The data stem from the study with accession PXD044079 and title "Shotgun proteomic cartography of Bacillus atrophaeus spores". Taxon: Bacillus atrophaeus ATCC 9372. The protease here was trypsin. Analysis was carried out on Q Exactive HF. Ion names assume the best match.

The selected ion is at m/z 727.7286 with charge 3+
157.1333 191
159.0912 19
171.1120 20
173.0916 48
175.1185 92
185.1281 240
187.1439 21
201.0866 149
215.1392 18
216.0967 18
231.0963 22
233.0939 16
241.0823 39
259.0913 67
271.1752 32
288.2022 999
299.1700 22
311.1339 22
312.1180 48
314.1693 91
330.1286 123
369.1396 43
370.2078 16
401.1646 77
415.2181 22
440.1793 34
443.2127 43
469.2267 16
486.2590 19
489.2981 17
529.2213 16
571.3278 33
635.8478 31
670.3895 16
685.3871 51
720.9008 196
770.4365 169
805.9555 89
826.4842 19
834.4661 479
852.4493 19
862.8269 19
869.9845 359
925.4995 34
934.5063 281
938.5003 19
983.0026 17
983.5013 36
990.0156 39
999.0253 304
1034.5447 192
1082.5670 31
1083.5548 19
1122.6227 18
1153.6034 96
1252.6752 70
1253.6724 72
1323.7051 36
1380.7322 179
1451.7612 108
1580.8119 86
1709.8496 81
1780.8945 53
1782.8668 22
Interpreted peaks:
175.1185: y1
288.2022: y2
670.3895: y6
826.4842: y7
635.8478: y11(2+)
685.3871: y12(2+)
720.9008: y13(2+)
770.4365: y14(2+)
805.9555: y15(2+)
834.4661: y16(2+)
869.9845: y17(2+)
934.5063: y18(2+)
999.0253: y19(2+)
1034.5447: y20(2+)
185.1281: b2
314.1693: b3
443.2127: b4
271.1752: y2-NH3
938.5003: y8-NH3
1122.6227: y10-NH3
1252.6752: y11-H2O
1253.6724: y11-NH3
925.4995: y18-H2O(2+)
990.0156: y19-H2O(2+)
157.1333: a2
415.2181: a4
171.1120: AV internal
173.0916: AE-CO internal
201.0866: AE internal
231.0963: EE-CO internal
241.0823: EE-H2O internal
259.0913: EE internal
299.1700: AGAV internal
312.1180: AEE-H2O internal
330.1286: AEE internal
401.1646: AEEA internal
Rank 1: IAEEAGAVAVMALERVPADIR, firm, 99%
Formula: C94H161N27O30S
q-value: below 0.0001
Order taken from the database: M11-E14, V16-D19